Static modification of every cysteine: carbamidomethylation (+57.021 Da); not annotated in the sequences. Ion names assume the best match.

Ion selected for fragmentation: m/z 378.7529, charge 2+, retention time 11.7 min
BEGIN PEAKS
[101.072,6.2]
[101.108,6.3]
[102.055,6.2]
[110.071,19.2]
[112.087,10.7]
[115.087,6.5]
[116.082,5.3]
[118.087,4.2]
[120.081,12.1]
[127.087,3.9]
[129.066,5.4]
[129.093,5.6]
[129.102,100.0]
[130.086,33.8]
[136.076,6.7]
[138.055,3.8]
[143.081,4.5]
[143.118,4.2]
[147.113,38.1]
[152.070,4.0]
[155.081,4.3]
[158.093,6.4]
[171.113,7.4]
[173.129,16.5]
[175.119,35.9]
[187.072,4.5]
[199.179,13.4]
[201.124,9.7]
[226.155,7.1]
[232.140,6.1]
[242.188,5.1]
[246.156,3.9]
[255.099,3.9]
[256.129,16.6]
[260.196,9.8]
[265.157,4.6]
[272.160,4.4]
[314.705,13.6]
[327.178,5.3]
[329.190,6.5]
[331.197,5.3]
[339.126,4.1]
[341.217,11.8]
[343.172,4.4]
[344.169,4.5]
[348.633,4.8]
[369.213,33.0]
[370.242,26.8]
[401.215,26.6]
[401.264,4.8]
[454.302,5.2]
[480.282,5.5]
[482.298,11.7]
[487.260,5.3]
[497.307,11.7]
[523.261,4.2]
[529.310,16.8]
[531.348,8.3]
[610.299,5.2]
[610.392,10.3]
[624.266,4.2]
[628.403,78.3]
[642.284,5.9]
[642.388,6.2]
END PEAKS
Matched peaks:
- 101.108: a1
- 129.102: y1-H2O
- 130.086: y1-NH3
- 147.113: y1
- 226.155: b2
- 242.188: y2-H2O
- 256.129: int(PSA)
- 260.196: y2
- 272.160: int(SAL)
- 314.705: y6^2+
- 369.213: int(PSAL)
- 370.242: prec-NH3^2+
- 480.282: b5-NH3
- 482.298: int(PSALI)
- 497.307: b5
- 531.348: y5
- 610.392: b6
- 628.403: y6
Interpretation: KPSALIK (confidence 75%)

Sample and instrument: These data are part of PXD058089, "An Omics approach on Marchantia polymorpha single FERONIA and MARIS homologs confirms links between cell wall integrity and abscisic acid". Origin (species): Marchantia polymorpha. Experimental condition: run type: fraction series; material: thallus with rhizoids; pooled conditions: Tak-1, Tak-2, Mpfer-1, Mpmri-1; extract: strong cation exchange fractionation; fraction: SCX fraction 8. Proteins were cut into peptides with trypsin. The spectra come from Q Exactive Plus, and fragmentation was by HCD.